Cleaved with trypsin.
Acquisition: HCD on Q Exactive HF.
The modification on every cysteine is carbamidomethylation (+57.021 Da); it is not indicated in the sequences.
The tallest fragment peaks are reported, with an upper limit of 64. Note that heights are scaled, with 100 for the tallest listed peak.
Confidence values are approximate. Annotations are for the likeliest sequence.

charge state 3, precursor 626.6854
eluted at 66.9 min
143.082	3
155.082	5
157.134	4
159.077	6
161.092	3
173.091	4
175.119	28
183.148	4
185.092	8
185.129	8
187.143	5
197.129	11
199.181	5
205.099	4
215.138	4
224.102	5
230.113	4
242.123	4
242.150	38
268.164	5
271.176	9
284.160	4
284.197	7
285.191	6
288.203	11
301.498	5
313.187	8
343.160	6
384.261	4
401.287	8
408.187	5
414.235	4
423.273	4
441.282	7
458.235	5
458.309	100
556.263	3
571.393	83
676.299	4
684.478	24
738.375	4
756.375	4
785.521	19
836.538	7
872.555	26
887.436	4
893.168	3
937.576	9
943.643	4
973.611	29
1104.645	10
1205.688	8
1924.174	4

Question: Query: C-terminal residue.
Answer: That is arginine (R).

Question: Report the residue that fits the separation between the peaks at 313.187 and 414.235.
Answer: The match is threonine (T): gap 101.048, residue mass 101.048.

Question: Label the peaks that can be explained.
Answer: 175.119 is y1 +R, 288.203 is y2 +L, 401.287 is y3 +L, 458.309 is y4 +G, 571.393 is y5 +L, 684.478 is y6 +L, 785.521 is y7 +T, 872.555 is y8 +S, 973.611 is y9 +T, 1104.645 is y10 +M, 1205.688 is y11 +T, 242.150 is b3 +GAL, 313.187 is b4 +A, 414.235 is b5 +T, 271.176 is y2-NH3, 384.261 is y3-NH3, 441.282 is y4-NH3, 887.436 is b10-H2O, 285.191 is a4, 155.082 is AT-H2O internal, 157.134 is AL-CO internal, 159.077 is TG internal, 173.091 is AT internal, 185.129 is AL internal, 187.143 is TL-CO internal, 197.129 is TL-H2O internal, 215.138 is TL internal, 230.113 is ATG internal, 284.197 is LLG internal

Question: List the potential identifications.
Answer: GALATGTTTMTSTLLGLLR
P(correct): 99%

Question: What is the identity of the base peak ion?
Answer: The peak at m/z 458.309 comes from y4, that is, the last 4 residues (GLLR), charge 1+.